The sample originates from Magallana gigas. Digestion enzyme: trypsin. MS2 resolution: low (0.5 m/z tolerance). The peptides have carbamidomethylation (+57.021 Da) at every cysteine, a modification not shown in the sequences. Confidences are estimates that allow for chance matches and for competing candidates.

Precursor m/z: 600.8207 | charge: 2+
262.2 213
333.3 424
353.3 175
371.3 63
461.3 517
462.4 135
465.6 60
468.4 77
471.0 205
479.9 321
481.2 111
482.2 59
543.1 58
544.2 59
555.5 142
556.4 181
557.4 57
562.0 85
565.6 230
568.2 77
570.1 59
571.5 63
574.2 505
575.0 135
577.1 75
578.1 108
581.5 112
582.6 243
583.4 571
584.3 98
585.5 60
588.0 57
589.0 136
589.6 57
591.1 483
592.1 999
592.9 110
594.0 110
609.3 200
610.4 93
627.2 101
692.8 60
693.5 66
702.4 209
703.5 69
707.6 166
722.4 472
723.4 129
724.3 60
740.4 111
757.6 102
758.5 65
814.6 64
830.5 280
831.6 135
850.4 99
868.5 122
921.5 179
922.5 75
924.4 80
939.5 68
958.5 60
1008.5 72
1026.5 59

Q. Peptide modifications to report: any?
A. No, none.

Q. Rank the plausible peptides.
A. ELQQQLQASR [0.99]

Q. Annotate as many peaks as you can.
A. 262.2 [y2], 333.3 [y3], 461.3 [y4], 574.2 [y5], 702.4 [y6], 830.5 [y7], 958.5 [y8], 479.9 [y8^2], 371.3 [b3], 627.2 [b5], 740.4 [b6], 868.5 [b7], 939.5 [b8], 1026.5 [b9], 556.4 [y5-H2O], 353.3 [b3-H2O], 481.2 [b4-H2O], 609.3 [b5-H2O], 722.4 [b6-H2O], 850.4 [b7-H2O], 921.5 [b8-H2O], 1008.5 [b9-H2O], 592.1 [p-H2O^2], 462.4 [y4 iso1], 575.0 [y5 iso1], 610.4 [b5-H2O iso1], 703.5 [y6 iso1], 831.6 [y7 iso1]

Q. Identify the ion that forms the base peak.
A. The identity of the m/z 592.1 peak is p-H2O^2: the whole peptide after loss of water.